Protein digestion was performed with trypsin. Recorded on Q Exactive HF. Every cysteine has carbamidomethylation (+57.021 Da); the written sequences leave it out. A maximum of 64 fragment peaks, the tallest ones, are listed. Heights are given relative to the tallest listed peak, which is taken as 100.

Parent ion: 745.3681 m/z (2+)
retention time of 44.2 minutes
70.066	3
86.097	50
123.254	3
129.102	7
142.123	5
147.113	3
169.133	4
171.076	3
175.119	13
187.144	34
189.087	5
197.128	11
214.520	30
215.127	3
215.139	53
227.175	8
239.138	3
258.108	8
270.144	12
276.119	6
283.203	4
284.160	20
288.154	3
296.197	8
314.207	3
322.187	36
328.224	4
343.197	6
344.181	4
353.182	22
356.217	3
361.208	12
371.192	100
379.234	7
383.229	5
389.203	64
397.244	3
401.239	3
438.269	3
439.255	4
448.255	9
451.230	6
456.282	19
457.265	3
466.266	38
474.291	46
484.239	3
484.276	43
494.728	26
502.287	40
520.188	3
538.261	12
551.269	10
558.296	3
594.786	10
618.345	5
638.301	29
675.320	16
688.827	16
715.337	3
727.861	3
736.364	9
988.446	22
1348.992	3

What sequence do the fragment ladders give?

A precursor at m/z 745.3681 with charge 2+ means a neutral mass of 1488.722 Da.

y-ion series, C-terminus onward, starting at 19.018 (water plus a proton):
y1 175.119: +156.101 = R
y2 322.187: +147.068 = F
y3 451.230: +129.043 = E
y4 538.261: +87.031 = S
y5 675.320: +137.059 = H
y(n) 988.446: +313.126 = a gap that this step does not resolve
From the end of the y ladder to the whole peptide (MH+): 501.28 = a gap that this step does not resolve

Start at 1.007 (a proton) and follow the b series from the N-terminus:
b2 215.139: +214.132 = a gap that may be L/I + T (this step gives no order)
b4 389.203: +174.064 = possibly S + S
b5 502.287: +113.084 = L/I

Reading, N- to C-terminus: [214.132 Da][174.064 Da]L[313.126 Da]HSEFR (unresolved stretches are given as masses). Each L may be isoleucine.

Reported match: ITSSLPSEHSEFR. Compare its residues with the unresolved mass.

214.132 Da is IT, whose residues add up to 214.132.
174.064 Da is SS, whose residues add up to 174.064.
313.126 Da is PSE, whose residues add up to 313.127.
Total: 1488.721 Da calculated, 1488.722 Da from the precursor.

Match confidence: confident, 99%
Peak assignments:
- 175.12: y(1) +R
- 322.19: y(2) +F
- 451.23: y(3) +E
- 538.26: y(4) +S
- 675.32: y(5) +H
- 988.45: y(8) +PSE
- 494.73: y(8)^2+
- 551.27: y(9)^2+ +L
- 594.79: y(10)^2+ +S
- 638.30: y(11)^2+ +S
- 688.83: y(12)^2+ +T
- 215.14: b(2) +IT
- 389.20: b(4) +SS
- 502.29: b(5) +L
- 197.13: b(2)-18
- 284.16: b(3)-18
- 371.19: b(4)-18
- 484.28: b(5)-18
- 187.14: a(2)
- 361.21: a(4)
- 474.29: a(5)
- 736.36: prec-18^2+
- 171.08: TS-18 internal
- 189.09: TS internal
- 258.11: TSS-18 internal
- 270.14: SSL-18 internal
- 276.12: TSS internal
- 288.15: SSL internal
- 70.07: imm(P)
- 86.10: imm(L/I)